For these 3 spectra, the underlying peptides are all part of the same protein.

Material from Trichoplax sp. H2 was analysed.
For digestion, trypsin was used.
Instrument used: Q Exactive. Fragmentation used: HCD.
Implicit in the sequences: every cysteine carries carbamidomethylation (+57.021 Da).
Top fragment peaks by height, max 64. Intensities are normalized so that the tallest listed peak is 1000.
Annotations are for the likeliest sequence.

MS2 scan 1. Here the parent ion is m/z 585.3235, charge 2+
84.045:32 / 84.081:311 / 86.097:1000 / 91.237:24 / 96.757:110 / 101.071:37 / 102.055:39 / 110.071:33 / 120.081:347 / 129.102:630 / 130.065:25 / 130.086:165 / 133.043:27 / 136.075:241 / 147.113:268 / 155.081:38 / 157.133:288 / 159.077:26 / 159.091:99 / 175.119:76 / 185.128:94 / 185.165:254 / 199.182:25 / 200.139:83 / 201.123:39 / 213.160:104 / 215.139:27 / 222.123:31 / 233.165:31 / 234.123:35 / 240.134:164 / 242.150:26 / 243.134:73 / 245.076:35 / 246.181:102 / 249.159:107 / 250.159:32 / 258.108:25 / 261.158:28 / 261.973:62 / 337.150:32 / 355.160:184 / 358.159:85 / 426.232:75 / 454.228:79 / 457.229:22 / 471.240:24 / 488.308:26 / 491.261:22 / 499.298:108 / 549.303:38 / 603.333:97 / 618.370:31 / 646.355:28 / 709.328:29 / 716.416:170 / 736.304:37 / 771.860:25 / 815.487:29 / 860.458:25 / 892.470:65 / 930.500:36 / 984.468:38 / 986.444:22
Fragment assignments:
ion	m/z
y1	147.11
y2	246.18
y4	488.31
y5	603.33
y6	716.42
y7	815.49
b2	240.13
b3	355.16
b4	454.23
y1-H2O	129.10
y1-NH3	130.09
b2-H2O	222.12
b3-H2O	337.15
b5-H2O	549.30
a1	84.05
a4	426.23
LDE internal	358.16
VLDE internal	457.23
Imm-K-NH3	84.08
Imm-L/I	86.10
Imm-Q	101.07
Imm-E	102.06
Matches:
#1 (-17.03)-QKDVLDELVK (99%)

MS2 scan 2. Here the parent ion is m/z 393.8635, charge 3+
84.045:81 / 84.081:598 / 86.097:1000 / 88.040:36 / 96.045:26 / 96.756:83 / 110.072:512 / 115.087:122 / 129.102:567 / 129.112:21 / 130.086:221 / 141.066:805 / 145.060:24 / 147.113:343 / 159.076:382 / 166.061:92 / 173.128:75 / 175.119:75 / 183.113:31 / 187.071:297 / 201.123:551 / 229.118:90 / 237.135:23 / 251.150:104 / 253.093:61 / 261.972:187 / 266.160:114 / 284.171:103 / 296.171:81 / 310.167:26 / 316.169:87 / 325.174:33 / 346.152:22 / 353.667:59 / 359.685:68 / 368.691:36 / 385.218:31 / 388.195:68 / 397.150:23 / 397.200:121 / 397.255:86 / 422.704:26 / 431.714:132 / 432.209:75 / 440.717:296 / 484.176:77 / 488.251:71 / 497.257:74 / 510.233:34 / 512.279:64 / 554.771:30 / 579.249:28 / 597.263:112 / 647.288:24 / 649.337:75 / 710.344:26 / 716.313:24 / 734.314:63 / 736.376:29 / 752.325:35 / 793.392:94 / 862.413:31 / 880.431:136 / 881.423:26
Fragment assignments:
ion	m/z
y1	147.11
y2	284.17
y3	397.26
y4	512.28
y5	649.34
y5^2+	325.17
y6	736.38
y6^2+	368.69
y7	793.39
y7^2+	397.20
y8	880.43
y8^2+	440.72
y9^2+	497.26
y10^2+	554.77
b2	187.07
y1-H2O	129.10
y1-NH3	130.09
y2-H2O	266.16
y5-H2O^2+	316.17
y6-H2O^2+	359.69
y8-H2O	862.41
y8-H2O^2+	431.71
y8-NH3^2+	432.21
y9-H2O^2+	488.25
a2	159.08
SG internal	145.06
LS-CO internal	173.13
LS-H2O internal	183.11
LS internal	201.12
DL internal	229.12
IH internal	251.15
HD internal	253.09
Imm-K-NH3	84.08
Imm-L/I	86.10
Imm-D	88.04
Imm-H	110.07
Matches:
#1 ADLSGSHDIHK (99%)

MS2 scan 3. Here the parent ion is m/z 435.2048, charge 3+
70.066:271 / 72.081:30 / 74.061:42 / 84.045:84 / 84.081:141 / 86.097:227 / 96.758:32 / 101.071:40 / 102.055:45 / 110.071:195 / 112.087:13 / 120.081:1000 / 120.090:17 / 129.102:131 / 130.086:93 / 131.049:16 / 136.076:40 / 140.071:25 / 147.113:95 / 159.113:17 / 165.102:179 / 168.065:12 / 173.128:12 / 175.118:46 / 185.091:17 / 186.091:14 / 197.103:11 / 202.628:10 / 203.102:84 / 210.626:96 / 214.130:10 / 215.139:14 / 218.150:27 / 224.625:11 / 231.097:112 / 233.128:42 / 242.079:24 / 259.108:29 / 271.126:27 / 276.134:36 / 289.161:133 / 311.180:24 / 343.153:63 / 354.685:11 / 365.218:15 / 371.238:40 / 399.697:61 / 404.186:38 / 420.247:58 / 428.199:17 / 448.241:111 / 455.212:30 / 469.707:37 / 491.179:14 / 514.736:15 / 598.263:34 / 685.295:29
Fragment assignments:
ion	m/z
y1	175.12
y2	289.16
y3	404.19
y4^2+	271.13
y5	598.26
y6	685.30
y6^2+	343.15
y7^2+	399.70
y9^2+	514.74
b2	276.13
y8-H2O^2+	455.21
b2-NH3	259.11
TE-CO internal	203.10
TE internal	231.10
Imm-T	74.06
Imm-E-H2O	84.05
Imm-L/I	86.10
Imm-Q	101.07
Imm-E	102.06
Imm-H	110.07
Imm-R-NH3	112.09
Imm-F	120.08
Matches:
#1 FQTELSGHDNR (99%)

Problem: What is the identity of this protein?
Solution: SH3 domain-containing protein (TRIADDRAFT_59818, B3S6I6, Trichoplax adhaerens).